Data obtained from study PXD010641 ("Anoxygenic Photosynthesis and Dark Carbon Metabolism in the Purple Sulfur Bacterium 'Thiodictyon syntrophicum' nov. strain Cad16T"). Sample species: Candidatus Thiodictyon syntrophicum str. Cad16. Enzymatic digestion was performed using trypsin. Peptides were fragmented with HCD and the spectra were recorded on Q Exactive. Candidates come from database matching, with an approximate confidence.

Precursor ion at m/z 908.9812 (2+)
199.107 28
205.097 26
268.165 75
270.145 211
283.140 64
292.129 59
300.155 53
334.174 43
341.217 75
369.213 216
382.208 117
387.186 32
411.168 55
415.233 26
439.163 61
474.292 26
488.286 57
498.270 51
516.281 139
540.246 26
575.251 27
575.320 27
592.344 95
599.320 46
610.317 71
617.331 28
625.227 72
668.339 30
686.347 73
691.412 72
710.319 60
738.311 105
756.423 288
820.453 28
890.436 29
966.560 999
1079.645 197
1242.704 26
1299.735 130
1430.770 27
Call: IADSMGYIPLPANVVEK
Estimated confidence: confident
Modified residues: none; Precursor mass error: +2.1 ppm; Share of listed intensity explained: 63%; Cleavages seen: 8 of 16; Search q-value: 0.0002; Taxon: Candidatus Thiodictyon
Assignments:
283.140 → int(PAN)
300.155 → b3
334.174 → int(GYI)
382.208 → int(PANV)
387.186 → b4
439.163 → int(SMGY)
474.292 → y4
575.251 → b6
592.344 → int(PLPANV)
610.317 → int(PANVVE)
710.319 → a7
738.311 → b7
756.423 → y7
966.560 → y9
1079.645 → y10
1242.704 → y11
1299.735 → y12
1430.770 → y13